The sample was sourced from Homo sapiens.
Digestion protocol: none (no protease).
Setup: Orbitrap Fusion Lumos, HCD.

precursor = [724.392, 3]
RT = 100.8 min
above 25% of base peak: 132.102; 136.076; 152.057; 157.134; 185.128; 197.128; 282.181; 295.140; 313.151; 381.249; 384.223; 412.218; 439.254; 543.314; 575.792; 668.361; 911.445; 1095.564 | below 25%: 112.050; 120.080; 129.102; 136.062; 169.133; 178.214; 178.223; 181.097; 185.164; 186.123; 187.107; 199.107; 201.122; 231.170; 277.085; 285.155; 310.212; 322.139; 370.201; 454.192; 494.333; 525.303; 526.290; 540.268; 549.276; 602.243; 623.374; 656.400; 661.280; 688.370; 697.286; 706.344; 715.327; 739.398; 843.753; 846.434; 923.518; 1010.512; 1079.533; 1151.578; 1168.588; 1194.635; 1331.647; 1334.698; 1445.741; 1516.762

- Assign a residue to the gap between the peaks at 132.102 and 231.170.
  Taking the difference yields 99.068, in agreement with valine (V), residue mass 99.068.

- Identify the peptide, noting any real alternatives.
  ALPVIETQAGDVSAYIPTNVI
Confidence: very high

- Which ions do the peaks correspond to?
  y1 132.102
Y immonium 136.076
a2 157.134
b2 185.128
y2 231.170
b3 282.181
int(PTN-H2O) 295.140
int(LPV) 310.212
int(PTN) 313.151
int(SAY) 322.139
b4 381.249
int(PTNV) 412.218
int(PVIE) 439.254
b5 494.333
y5-H2O 525.303
y5-NH3 526.290
y5 543.314
b6 623.374
y6 656.400
int(PVIETQ) 668.361
b9 923.518
b11 1095.564
b12 1194.635
b14-H2O 1334.698